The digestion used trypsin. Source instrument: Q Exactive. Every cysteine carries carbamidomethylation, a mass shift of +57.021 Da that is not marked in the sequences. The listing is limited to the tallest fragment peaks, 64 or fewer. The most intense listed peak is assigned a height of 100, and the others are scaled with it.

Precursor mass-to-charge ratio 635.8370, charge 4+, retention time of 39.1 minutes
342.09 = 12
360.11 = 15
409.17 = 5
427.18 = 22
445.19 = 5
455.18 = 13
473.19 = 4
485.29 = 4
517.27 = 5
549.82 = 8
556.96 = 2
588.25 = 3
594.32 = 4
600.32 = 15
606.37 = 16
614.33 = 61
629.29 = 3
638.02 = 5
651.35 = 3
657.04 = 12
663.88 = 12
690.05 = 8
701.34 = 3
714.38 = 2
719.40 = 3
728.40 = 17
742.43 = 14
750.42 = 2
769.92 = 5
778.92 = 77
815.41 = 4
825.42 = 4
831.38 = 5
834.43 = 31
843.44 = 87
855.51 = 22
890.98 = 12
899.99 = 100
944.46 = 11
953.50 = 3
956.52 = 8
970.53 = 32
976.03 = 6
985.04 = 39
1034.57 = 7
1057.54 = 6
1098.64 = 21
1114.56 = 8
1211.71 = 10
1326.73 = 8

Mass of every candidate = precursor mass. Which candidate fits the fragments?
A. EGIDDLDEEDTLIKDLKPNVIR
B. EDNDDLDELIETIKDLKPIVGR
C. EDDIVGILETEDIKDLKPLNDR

Option C.

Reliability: 99%
Peaks accounted for: 342.09 -> b3-H2O, 360.11 -> b3, 455.18 -> b4-H2O, 473.19 -> b4, 517.27 -> y4, 549.82 -> y9++, 600.32 -> y15+++, 606.37 -> y10++, 614.33 -> y5, 629.29 -> b6, 638.02 -> y16+++, 657.04 -> y17+++, 663.88 -> y11++, 690.05 -> y18+++, 719.40 -> y12-H2O++, 728.40 -> y12++, 742.43 -> y6, 769.92 -> y13-H2O++, 778.92 -> y13++, 834.43 -> y14-H2O++, 843.44 -> y14++, 855.51 -> y7, 890.98 -> y15-H2O++, 899.99 -> y15++, 953.50 -> y8-NH3, 956.52 -> y16++, 970.53 -> y8, 976.03 -> y17-H2O++, 985.04 -> y17++, 1034.57 -> y18++, 1098.64 -> y9, 1211.71 -> y10, 1326.73 -> y11